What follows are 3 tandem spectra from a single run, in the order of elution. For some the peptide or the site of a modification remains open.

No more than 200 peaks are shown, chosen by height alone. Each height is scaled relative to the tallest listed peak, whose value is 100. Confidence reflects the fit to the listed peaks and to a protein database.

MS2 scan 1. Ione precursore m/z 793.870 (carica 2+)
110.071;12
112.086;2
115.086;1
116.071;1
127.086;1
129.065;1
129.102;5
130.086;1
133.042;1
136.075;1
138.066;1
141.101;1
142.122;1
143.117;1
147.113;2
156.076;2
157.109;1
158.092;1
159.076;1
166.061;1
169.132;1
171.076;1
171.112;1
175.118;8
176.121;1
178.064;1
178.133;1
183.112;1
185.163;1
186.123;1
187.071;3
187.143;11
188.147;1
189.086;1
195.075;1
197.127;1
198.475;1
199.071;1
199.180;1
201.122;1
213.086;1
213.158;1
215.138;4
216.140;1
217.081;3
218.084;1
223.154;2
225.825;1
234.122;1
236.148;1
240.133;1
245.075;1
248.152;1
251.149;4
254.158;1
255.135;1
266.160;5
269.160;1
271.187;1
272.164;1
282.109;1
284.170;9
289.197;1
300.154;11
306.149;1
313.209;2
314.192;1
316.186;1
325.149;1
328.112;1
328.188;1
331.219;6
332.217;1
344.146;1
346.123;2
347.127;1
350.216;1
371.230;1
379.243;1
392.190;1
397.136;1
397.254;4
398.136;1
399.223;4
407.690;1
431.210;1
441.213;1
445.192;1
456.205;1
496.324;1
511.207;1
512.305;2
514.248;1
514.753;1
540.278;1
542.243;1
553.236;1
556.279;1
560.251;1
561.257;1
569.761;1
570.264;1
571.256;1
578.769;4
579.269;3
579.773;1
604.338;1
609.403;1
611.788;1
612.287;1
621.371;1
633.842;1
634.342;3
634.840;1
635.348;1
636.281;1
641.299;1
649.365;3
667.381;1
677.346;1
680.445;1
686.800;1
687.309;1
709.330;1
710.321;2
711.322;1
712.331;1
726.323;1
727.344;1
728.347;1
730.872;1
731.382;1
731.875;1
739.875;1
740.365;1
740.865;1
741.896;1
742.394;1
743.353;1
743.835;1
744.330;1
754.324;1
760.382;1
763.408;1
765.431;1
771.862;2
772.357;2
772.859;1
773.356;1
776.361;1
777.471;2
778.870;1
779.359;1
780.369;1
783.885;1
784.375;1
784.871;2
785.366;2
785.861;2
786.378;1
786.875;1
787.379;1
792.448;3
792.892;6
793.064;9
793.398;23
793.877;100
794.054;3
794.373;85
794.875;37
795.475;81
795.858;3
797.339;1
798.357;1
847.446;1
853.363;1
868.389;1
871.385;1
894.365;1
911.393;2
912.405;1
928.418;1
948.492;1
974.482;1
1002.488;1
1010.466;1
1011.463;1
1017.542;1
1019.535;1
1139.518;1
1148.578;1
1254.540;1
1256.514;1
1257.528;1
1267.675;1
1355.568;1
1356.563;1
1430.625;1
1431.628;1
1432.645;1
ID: TLTDEVNSPD(-h2o)SDRR (very low, 15%) or TLTDEVNSPDSD(-h2o)RR (very low, 15%) or TLTDEVNSPDS(-h2o)DRR (very low, 10%)
Explained peaks (first sequence): 112.086 imm(R-NH3); 157.109 y1-H2O; 158.092 y1-NH3; 175.118 y1; 176.121 y1 13C; 187.143 a2; 188.147 a2 13C; 197.127 b2-H2O; 215.138 b2; 216.140 b2 13C; 313.209 y2-H2O; 314.192 y2-NH3; 316.186 b3; 331.219 y2; 407.690 y7++; 431.210 b4; 456.205 y8-NH3++; 514.248 y9++; 514.753 y9++ 13C; 542.243 b5-H2O; 560.251 b5; 561.257 b5 13C; 569.761 y10-H2O++; 578.769 y10++; 579.269 y10++ 13C; 579.773 y10++ 13C2; 636.281 y11++; 686.800 y12++; 709.330 y6-H2O; 710.321 y6-NH3; 711.322 y6-NH3 13C; 712.331 y6-NH3 13C2; 727.344 y6; 728.347 y6 13C; 743.353 y13++; 784.871 parent-H2O++; 785.366 parent-H2O++ 13C; 785.861 parent-H2O++ 13C2; 911.393 y8-NH3; 928.418 y8; 1010.466 y9-NH3; 1011.463 y9-NH3 13C; 1254.540 y11-NH3; 1256.514 b12; 1355.568 y12-NH3; 1356.563 y12-NH3 13C

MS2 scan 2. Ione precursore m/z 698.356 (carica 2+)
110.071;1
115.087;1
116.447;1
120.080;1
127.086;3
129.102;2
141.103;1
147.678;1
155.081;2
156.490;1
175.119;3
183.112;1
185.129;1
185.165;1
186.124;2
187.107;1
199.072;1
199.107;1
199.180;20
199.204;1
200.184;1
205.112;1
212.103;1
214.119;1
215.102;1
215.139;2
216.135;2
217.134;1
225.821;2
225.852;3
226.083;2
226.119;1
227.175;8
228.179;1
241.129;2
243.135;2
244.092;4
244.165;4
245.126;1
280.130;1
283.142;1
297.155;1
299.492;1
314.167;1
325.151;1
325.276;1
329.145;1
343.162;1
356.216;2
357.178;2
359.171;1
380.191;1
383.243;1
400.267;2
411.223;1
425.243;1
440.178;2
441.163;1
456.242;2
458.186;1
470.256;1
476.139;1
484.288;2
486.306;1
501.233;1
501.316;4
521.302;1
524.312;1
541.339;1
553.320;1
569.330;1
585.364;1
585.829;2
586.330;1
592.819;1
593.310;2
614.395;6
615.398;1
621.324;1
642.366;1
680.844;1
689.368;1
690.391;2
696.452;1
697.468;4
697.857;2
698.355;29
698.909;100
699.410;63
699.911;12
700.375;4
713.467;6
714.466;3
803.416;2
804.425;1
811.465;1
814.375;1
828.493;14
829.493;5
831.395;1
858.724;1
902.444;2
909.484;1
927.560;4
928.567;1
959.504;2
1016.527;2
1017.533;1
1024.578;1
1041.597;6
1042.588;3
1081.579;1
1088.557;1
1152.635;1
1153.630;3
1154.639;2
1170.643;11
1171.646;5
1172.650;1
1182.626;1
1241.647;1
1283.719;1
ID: GPGPAGGVGGPGAAAFR (low, 60%)
Explained peaks: 120.080 imm(F); 127.086 a2; 155.081 b2; 175.119 y1; 212.103 b3; 380.191 b5; 592.819 y14++; 593.310 b8; 621.324 y15++; 689.368 y7; 698.355 parent++; 803.416 y9; 804.425 y9 13C; 959.504 y11; 1016.527 y12; 1017.533 y12 13C; 1241.647 y15

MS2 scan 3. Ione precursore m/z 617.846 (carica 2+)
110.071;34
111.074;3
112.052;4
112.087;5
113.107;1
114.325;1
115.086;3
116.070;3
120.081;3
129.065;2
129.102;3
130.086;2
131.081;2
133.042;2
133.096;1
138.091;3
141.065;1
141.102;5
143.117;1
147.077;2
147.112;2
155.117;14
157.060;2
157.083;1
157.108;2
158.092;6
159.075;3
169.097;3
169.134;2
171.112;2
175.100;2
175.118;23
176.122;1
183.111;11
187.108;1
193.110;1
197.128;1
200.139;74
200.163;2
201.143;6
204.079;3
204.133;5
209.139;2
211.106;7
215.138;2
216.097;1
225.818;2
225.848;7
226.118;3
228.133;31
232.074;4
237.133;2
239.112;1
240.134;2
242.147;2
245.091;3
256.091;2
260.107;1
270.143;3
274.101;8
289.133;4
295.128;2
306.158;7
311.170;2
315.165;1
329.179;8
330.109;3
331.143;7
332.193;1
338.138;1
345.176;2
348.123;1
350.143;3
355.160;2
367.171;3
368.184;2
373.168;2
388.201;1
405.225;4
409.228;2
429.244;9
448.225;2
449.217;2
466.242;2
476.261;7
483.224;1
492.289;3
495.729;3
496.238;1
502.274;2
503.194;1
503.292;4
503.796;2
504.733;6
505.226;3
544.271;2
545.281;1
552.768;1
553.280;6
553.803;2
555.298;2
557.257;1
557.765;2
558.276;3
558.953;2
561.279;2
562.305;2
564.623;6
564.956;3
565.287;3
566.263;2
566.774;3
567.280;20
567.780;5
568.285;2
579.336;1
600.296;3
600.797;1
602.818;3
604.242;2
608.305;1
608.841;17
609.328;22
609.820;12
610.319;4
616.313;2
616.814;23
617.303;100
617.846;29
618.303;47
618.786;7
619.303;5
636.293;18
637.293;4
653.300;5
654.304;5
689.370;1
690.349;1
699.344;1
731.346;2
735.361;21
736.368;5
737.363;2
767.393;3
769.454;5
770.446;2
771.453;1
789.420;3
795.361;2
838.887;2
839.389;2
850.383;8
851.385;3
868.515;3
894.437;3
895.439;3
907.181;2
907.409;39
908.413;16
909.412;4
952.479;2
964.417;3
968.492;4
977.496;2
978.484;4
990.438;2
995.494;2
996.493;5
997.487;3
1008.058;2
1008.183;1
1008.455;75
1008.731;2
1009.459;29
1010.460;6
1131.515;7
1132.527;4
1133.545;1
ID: QTHVIQVPQGK (low, 40%)
Explained peaks: 110.071 imm(H); 111.074 imm(H) 13C; 129.102 y1-H2O; 130.086 y1-NH3; 147.112 y1; 187.108 y2-NH3; 204.133 y2; 315.165 y3-NH3; 332.193 y3; 350.143 b3-NH3; 367.171 b3; 429.244 y4; 448.225 b4-H2O; 449.217 b4-NH3; 466.242 b4; 503.292 y9++; 503.796 y9++ 13C; 608.841 parent-H2O++; 609.328 parent-NH3++; 617.846 parent++; 689.370 b6-H2O; 690.349 b6-NH3; 769.454 y7; 789.420 b7-NH3; 868.515 y8

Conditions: Sample organism: Homo sapiens. Structural study of the recombinant 13-subunit human PBAF chromatin remodeling complex bound to an in vitro acetylated nucleosome in the ADP-BeF3 state. Cross-linking mass spectrometry of the PBAF-nucleosome complex supported cryo-EM model building; the three runs are repeat injections of one cross-linked sample. Sample details: strain: Expi293F; material: purified recombinant PBAF complex bound to acetylated nucleosome; treatment: DSS cross-linking with ADP-BeF3. Proteins were proteolysed with trypsin. Fragmentation by HCD; spectra measured on Q Exactive.